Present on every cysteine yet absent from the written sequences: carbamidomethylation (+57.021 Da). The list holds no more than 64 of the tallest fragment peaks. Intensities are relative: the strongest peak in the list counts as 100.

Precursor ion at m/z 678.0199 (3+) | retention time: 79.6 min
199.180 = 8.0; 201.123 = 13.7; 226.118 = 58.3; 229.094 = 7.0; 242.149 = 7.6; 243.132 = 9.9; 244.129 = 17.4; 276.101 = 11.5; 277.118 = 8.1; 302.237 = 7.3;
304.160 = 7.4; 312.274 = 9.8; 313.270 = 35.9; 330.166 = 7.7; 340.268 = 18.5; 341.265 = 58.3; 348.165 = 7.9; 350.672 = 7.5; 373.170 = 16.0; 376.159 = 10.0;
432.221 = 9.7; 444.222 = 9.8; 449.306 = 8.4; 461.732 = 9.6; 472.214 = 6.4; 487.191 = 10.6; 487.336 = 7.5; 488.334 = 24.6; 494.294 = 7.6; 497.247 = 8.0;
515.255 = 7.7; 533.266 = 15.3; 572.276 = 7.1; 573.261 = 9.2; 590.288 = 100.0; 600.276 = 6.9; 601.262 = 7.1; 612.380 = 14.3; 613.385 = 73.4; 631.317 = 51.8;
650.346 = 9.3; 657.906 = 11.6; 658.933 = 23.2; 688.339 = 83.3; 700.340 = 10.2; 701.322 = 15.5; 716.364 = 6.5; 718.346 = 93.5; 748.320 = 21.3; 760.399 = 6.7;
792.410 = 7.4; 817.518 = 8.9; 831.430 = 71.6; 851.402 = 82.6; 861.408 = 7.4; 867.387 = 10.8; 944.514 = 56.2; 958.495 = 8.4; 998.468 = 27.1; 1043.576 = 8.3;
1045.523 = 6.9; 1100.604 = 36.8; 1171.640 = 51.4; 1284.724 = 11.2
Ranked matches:
1. [Carbamyl]-SLEGGNFIAGVLIQGTQER: very high, 99%
PTMs: carbamylation on the N-terminus; Error: -0.3 ppm; Share of listed intensity explained: 49%; Protein match: Epiplakin (EPPK1, P58107); Protein's organism: Homo sapiens; Stretches of unproven order: S1-L2, G4-N6, E18-R19
Ion assignments: 304.160 is y2 | 432.221 is y3 | 533.266 is y4 | 590.288 is y5 | 718.346 is y6 | 831.430 is y7 | 944.514 is y8 | 1043.576 is y9 | 1100.604 is y10 | 1171.640 is y11 | 1284.724 is y12 | 244.129 is b2 | 373.170 is b3 | 601.262 is b6 | 748.320 is b7 | 861.408 is b8 | 515.255 is y4-H2O | 572.276 is y5-H2O | 573.261 is y5-NH3 | 700.340 is y6-H2O | 701.322 is y6-NH3 | 350.672 is y6-H2O++ | 226.118 is b2-H2O | 229.094 is int GGN | 242.149 is int IQ | 243.132 is int LE | 376.159 is int GGNF

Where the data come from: The analysed material came from Homo sapiens. Conditions of this sample: strain: BT-474; material: cultured breast cancer cells; extract: full proteome, hydrophilic strong anion exchange fractionation; fraction: 8. Proteolysis: trypsin. The spectra were recorded with HCD fragmentation.